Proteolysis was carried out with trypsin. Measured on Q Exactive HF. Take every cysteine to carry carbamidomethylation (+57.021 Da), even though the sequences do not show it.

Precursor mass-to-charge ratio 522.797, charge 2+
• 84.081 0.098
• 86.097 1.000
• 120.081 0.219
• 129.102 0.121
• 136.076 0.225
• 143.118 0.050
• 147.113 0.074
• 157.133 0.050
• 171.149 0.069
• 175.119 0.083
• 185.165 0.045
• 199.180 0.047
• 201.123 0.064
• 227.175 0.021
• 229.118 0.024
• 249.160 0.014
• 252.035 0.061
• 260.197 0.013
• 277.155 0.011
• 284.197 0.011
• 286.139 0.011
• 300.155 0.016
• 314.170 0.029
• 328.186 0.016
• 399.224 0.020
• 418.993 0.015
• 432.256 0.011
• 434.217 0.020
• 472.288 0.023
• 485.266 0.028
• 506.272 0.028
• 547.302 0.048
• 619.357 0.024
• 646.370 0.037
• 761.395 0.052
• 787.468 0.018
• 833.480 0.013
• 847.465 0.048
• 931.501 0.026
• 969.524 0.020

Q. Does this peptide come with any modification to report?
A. None.

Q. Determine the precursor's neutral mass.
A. 1043.579 Da, from (m/z − 1.00728) × 2.

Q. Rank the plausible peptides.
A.
#1 LGLDVIMQR, 0.99

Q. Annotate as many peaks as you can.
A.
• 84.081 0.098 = unassigned
• 86.097 1.000 = imm. L/I
• 120.081 0.219 = unassigned
• 129.102 0.121 = unassigned
• 136.076 0.225 = unassigned
• 143.118 0.050 = a_2
• 147.113 0.074 = unassigned
• 157.133 0.050 = unassigned
• 171.149 0.069 = unassigned
• 175.119 0.083 = y_1
• 185.165 0.045 = unassigned
• 199.180 0.047 = unassigned
• 201.123 0.064 = int. LD-CO
• 227.175 0.021 = unassigned
• 229.118 0.024 = int. LD
• 249.160 0.014 = unassigned
• 252.035 0.061 = unassigned
• 260.197 0.013 = unassigned
• 277.155 0.011 = unassigned
• 284.197 0.011 = b_3
• 286.139 0.011 = int. GLD
• 300.155 0.016 = unassigned
• 314.170 0.029 = unassigned
• 328.186 0.016 = int. LDV
• 399.224 0.020 = b_4
• 418.993 0.015 = unassigned
• 432.256 0.011 = unassigned
• 434.217 0.020 = y_3
• 472.288 0.023 = unassigned
• 485.266 0.028 = unassigned
• 506.272 0.028 = unassigned
• 547.302 0.048 = y_4
• 619.357 0.024 = unassigned
• 646.370 0.037 = y_5
• 761.395 0.052 = y_6
• 787.468 0.018 = unassigned
• 833.480 0.013 = unassigned
• 847.465 0.048 = unassigned
• 931.501 0.026 = y_8
• 969.524 0.020 = unassigned
Further peaks fit a co-eluting peptide: VVDLLAPYR (2+, m/z 523.31): 314.17 = b_3; 506.27 = y_4; 619.36 = y_5; 847.47 = y_7